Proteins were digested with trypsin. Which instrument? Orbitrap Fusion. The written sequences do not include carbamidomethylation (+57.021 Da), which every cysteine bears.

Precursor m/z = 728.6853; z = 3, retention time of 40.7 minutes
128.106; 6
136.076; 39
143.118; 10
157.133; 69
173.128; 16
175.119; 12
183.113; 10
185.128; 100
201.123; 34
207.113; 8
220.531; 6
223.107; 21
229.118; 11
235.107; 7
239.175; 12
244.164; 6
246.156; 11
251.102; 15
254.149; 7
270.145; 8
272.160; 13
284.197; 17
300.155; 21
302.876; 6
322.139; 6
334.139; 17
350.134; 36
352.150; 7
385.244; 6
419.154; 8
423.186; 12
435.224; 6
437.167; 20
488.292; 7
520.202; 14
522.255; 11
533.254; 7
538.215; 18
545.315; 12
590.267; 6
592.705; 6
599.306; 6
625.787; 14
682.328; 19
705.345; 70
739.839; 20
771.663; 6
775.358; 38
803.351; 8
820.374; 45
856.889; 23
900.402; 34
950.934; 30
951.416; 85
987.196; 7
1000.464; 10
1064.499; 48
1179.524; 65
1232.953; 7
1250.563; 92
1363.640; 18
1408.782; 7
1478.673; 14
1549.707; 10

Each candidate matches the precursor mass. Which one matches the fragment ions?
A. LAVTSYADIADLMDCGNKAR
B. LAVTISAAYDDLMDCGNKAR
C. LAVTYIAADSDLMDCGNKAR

A

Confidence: near certain
Matched peaks: [(136.076, "Y immonium"), (157.133, "a(2)"), (173.128, "VT-CO internal"), (175.119, "y(1)"), (183.113, "VT-H2O internal"), (185.128, "b(2)"), (201.123, "VT internal"), (207.113, "YA-CO internal"), (223.107, "SY-CO internal"), (229.118, "DI internal"), (235.107, "YA internal"), (246.156, "y(2)"), (251.102, "SY internal"), (254.149, "AVT-H2O internal"), (272.160, "AVT internal"), (284.197, "b(3)"), (300.155, "ADI internal"), (322.139, "SYA internal"), (334.139, "TSY-H2O internal"), (350.134, "YAD internal"), (352.150, "TSY internal"), (385.244, "b(4)"), (423.186, "TSYA internal"), (437.167, "SYAD internal"), (488.292, "y(4)"), (545.315, "y(5)"), (590.267, "y(10)²⁺"), (625.787, "y(11)²⁺"), (682.328, "y(12)²⁺"), (705.345, "y(6)"), (739.839, "y(13)²⁺"), (775.358, "y(14)²⁺"), (803.351, "y(7)-NH3"), (820.374, "y(7)"), (856.889, "y(15)²⁺"), (900.402, "y(16)²⁺"), (950.934, "y(17)²⁺"), (951.416, "y(8)"), (1000.464, "y(18)²⁺"), (1064.499, "y(9)"), (1179.524, "y(10)"), (1250.563, "y(11)"), (1363.640, "y(12)"), (1478.673, "y(13)"), (1549.707, "y(14)")]